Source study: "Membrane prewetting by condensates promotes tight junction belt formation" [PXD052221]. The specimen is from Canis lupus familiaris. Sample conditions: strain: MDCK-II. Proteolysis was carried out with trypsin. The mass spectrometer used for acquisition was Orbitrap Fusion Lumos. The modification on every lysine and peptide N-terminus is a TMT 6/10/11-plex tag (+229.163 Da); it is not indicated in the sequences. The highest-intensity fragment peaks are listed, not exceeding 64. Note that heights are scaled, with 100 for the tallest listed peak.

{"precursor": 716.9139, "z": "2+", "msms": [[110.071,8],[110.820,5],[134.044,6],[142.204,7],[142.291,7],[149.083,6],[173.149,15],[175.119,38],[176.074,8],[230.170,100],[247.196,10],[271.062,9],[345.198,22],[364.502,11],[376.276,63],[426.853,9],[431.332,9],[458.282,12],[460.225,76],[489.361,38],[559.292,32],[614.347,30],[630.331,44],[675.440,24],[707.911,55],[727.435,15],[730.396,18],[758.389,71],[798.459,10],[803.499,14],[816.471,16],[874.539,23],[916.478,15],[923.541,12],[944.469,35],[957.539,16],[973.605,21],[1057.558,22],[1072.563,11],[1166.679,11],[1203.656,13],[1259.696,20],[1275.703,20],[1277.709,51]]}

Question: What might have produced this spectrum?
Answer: DDVAQWLK
P(correct): 0.99

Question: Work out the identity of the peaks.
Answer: 376.28 [y1]; 489.36 [y2]; 675.44 [y3]; 803.50 [y4]; 874.54 [y5]; 973.61 [y6]; 345.20 [b1]; 460.23 [b2]; 559.29 [b3]; 630.33 [b4]; 758.39 [b5]; 944.47 [b6]; 1057.56 [b7]; 730.40 [a5]; 916.48 [a6]; 707.91 [precursor-H2O++]; 230.17 [tag ion]

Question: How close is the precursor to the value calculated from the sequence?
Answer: Error +0.3 ppm vs. calculated m/z 716.9137.

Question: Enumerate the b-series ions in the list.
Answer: b1, b2, b3, b4, b5, b6 and b7.

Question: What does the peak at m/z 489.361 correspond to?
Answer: At m/z 489.361 the ion is y2, which denotes the last 2 residues (LK), charge 1+.